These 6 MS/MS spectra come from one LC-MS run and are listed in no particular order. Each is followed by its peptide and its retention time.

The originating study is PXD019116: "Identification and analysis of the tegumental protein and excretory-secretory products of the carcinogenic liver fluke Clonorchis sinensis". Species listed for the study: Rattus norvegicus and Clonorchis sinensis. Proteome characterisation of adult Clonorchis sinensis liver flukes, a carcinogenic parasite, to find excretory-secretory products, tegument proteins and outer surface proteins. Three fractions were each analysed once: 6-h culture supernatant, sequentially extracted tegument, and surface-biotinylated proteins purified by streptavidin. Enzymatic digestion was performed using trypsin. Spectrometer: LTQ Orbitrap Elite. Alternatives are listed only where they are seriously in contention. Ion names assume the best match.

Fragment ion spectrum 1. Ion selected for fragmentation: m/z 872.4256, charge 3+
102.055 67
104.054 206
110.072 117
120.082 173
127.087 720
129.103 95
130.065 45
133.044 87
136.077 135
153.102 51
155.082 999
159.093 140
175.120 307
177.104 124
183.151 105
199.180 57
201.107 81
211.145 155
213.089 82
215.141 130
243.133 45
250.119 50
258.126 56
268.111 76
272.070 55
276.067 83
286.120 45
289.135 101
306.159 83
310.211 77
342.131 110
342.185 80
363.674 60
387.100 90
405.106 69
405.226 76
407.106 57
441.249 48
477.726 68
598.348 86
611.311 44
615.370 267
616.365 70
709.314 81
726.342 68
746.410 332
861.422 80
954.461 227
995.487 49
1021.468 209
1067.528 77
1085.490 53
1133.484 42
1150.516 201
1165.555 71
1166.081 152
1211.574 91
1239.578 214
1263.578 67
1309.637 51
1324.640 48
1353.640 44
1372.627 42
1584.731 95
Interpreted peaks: 175.120 -> y1 +R, 306.159 -> y2 +M, 405.226 -> y3 +V, 615.370 -> y5 +PL, 746.410 -> y6 +M, 861.422 -> y7 +D, 1021.468 -> y8 +C(+57.02), 1150.516 -> y9 +E, 1263.578 -> y10 +I, 1165.555 -> y19++, 155.082 -> b2 +GP, 286.120 -> b3 +M, 1239.578 -> b11, 289.135 -> y2-NH3, 598.348 -> y5-NH3, 1133.484 -> y9-NH3, 268.111 -> b3-H2O, 127.087 -> a2, 258.126 -> a3, 1211.574 -> a11, 183.151 -> int. PL-CO, 211.145 -> int. PL, 213.089 -> int. PD, 215.141 -> int. EL-CO, 243.133 -> int. EL, 276.067 -> int. C(+57.02)D, 310.211 -> int. PLV, 342.131 -> int. PDE, 342.185 -> int. MPL, 407.106 -> int. C(+57.02)DM, 726.342 -> int. PDELRD, 102.055 -> imm(E), 104.054 -> imm(M), 133.044 -> imm(C(cam))
Call: GPMPDELRDVEIIEC(+57.02)DMPLVMR
Reliability: almost certain, 99%
Eluted at 48.9 min

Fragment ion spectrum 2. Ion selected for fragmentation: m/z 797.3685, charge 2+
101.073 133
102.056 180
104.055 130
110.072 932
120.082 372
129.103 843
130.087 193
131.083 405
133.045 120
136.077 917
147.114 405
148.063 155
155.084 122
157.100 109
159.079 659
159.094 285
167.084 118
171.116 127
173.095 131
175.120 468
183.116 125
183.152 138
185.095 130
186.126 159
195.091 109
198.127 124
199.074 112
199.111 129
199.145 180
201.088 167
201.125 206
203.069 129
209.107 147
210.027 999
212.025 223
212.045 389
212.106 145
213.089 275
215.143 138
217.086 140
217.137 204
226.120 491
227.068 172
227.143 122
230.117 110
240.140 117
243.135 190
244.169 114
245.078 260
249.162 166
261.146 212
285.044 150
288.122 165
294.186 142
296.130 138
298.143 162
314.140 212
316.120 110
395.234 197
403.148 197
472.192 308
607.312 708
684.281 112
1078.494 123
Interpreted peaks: 147.114 -> y1 +K, 294.186 -> y2 +F, 395.234 -> y3 +T, 607.312 -> y5 +PD, 1078.494 -> y9, 159.079 -> b2 +SA, 288.122 -> b3 +E, 403.148 -> b4 +D, 129.103 -> y1-H2O, 130.087 -> y1-NH3, 131.083 -> a2, 314.140 -> int. PDT, 316.120 -> int. AED, 472.192 -> int. PQMD, 101.073 -> imm(Q), 102.056 -> imm(E), 104.055 -> imm(M), 120.082 -> imm(F)
Call: SAEDLPQMDPDTFK
Reliability: almost certain, 99%
Eluted at 22.9 min

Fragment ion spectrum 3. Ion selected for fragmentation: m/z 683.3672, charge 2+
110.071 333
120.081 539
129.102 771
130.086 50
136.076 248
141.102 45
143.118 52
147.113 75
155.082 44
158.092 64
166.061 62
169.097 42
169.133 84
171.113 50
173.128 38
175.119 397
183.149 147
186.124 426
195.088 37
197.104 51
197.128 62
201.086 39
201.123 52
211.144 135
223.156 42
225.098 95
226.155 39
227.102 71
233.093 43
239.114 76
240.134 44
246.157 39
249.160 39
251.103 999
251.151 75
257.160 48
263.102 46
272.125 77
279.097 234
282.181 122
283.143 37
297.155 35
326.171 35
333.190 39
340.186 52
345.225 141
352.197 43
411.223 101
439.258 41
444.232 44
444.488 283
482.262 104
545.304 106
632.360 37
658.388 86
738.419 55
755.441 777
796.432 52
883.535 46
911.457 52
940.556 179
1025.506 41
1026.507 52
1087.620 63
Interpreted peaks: 175.119 -> y1 +R, 345.225 -> y3 +AV, 545.304 -> y5 +AE, 658.388 -> y6 +L, 755.441 -> y7 +P, 883.535 -> y8 +K, 940.556 -> y9 +G, 1087.620 -> y10 +F, 279.097 -> b2 +DY, 158.092 -> y1-NH3, 257.160 -> y2-NH3, 738.419 -> y7-NH3, 251.103 -> a2, 143.118 -> int. AV-CO, 171.113 -> int. AV, 183.149 -> int. PL-CO, 186.124 -> int. GK, 201.086 -> int. AE, 211.144 -> int. PL, 226.155 -> int. KP, 272.125 -> int. AEA, 282.181 -> int. PLA, 333.190 -> int. FGK, 411.223 -> int. PLAE, 482.262 -> int. PLAEA, 120.081 -> imm(F), 136.076 -> imm(Y)
Call: DYFGKPLAEAVR
Reliability: almost certain, 99%
Eluted at 17.6 min

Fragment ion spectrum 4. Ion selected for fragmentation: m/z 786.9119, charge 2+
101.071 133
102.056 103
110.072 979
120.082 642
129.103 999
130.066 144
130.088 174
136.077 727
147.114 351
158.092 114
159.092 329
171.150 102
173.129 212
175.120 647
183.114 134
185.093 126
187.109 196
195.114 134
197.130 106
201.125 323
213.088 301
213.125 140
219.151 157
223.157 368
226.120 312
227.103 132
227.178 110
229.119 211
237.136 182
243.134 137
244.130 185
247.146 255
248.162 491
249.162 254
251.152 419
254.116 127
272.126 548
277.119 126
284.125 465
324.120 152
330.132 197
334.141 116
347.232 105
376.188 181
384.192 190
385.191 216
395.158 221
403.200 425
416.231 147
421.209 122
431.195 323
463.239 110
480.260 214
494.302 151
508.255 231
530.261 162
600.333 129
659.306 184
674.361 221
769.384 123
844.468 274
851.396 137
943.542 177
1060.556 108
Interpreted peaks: 147.114 -> y1 +K, 248.162 -> y2 +T, 347.232 -> y3 +V, 494.302 -> y4 +F, 421.209 -> b3 +KYE, 851.396 -> b7, 129.103 -> y1-H2O, 130.088 -> y1-NH3, 403.200 -> b3-H2O, 284.125 -> int. PDA, 334.141 -> int. DAF, 376.188 -> int. FVE, 431.195 -> int. PDAF, 530.261 -> int. PDAFV, 659.306 -> int. PDAFVE, 102.056 -> imm(E), 120.082 -> imm(F), 136.077 -> imm(Y)
Call: KYEPDAFVEFVTK
Reliability: almost certain, 99%
Eluted at 28.1 min

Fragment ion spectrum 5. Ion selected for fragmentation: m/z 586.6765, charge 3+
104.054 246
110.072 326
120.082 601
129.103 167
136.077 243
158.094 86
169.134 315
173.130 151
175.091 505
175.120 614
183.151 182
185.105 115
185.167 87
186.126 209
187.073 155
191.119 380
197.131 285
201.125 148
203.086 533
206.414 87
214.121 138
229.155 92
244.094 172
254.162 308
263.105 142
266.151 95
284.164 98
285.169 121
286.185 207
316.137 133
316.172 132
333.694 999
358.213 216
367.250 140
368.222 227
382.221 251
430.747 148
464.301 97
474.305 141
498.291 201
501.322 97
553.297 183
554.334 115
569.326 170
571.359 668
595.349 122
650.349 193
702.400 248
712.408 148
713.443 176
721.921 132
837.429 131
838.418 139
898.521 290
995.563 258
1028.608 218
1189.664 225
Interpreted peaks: 175.120 -> y1 +R, 474.305 -> y4 +VSL, 571.359 -> y5 +P, 286.185 -> y5++, 702.400 -> y6 +M, 898.521 -> y8 +PV, 498.291 -> y9++ +P, 595.349 -> y11++ +PP, 721.921 -> y13++ +PR, 203.086 -> b2 +MA, 316.172 -> b3 +L, 569.326 -> b5 +PR, 285.169 -> b5++, 333.694 -> b6++ +P, 382.221 -> b7++ +P, 430.747 -> b8++ +P, 158.094 -> y1-NH3, 358.213 -> y3-NH3, 554.334 -> y5-NH3, 175.091 -> a2, 169.134 -> int. PV-CO, 173.130 -> int. SL-CO, 197.131 -> int. PV, 201.125 -> int. SL, 254.162 -> int. PR, 266.151 -> int. PVS-H2O, 284.164 -> int. PVS, 464.301 -> int. LPRP, 104.054 -> imm(M)
Call: MALPRPPPPVMPVSLR
Reliability: almost certain, 99%
Eluted at 26.8 min

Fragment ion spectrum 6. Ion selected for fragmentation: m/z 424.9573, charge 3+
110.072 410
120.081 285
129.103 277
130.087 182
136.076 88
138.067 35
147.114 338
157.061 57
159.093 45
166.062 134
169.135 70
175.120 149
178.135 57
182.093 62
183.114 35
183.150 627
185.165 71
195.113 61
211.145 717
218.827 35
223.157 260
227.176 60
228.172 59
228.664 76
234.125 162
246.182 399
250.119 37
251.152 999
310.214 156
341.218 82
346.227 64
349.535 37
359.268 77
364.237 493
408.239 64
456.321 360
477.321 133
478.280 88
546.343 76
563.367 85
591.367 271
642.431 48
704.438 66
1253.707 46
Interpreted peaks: 147.114 -> y1 +K, 246.182 -> y2 +V, 359.268 -> y3 +L, 456.321 -> y4 +P, 228.664 -> y4++, 251.152 -> b2 +LH, 364.237 -> b3 +I, 477.321 -> b4 +L, 591.367 -> b5 +N, 129.103 -> y1-H2O, 130.087 -> y1-NH3, 228.172 -> y2-H2O, 346.227 -> b3-H2O, 223.157 -> a2, 563.367 -> a5, 183.150 -> int. LP-CO, 211.145 -> int. LP, 227.176 -> int. IL, 310.214 -> int. PLV, 341.218 -> int. ILN, 478.280 -> int. HILN, 110.072 -> imm(H)
Call: LHILNILPLVK
Reliability: almost certain, 99%
Eluted at 37.1 min